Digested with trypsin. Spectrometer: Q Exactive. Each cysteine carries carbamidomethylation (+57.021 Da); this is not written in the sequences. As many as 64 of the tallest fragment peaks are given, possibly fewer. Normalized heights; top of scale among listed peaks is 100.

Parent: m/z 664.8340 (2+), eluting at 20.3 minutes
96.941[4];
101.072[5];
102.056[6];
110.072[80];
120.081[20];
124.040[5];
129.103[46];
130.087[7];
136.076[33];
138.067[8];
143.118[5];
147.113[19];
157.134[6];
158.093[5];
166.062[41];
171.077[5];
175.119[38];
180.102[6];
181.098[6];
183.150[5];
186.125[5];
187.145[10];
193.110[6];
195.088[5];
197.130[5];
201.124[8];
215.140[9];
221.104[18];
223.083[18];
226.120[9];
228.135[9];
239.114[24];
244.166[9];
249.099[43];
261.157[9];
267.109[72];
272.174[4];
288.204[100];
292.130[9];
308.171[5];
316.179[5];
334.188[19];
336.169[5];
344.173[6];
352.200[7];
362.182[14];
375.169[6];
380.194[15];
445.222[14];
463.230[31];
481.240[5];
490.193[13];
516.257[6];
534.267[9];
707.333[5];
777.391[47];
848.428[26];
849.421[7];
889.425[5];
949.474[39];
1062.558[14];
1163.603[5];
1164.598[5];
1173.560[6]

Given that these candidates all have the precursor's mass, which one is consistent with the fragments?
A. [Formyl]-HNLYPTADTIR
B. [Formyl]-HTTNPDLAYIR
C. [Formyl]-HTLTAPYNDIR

(C)
Series b and y, matched ions: 4 for A, 6 for B and 11 for C.

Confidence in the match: high
Ions assigned: 175.12 -> y1, 288.20 -> y2, 777.39 -> y6, 848.43 -> y7, 949.47 -> y8, 1062.56 -> y9, 1163.60 -> y10, 166.06 -> b1, 267.11 -> b2, 380.19 -> b3, 481.24 -> b4, 158.09 -> y1-17, 249.10 -> b2-18, 362.18 -> b3-18, 463.23 -> b4-18, 534.27 -> b5-18, 138.07 -> a1, 239.11 -> a2, 352.20 -> a3, 187.15 -> TL-28 internal, 197.13 -> TL-18 internal, 215.14 -> TL internal, 375.17 -> PYN internal, 490.19 -> PYND internal, 110.07 -> imm(H), 136.08 -> imm(Y), 1164.60 -> y10 M+1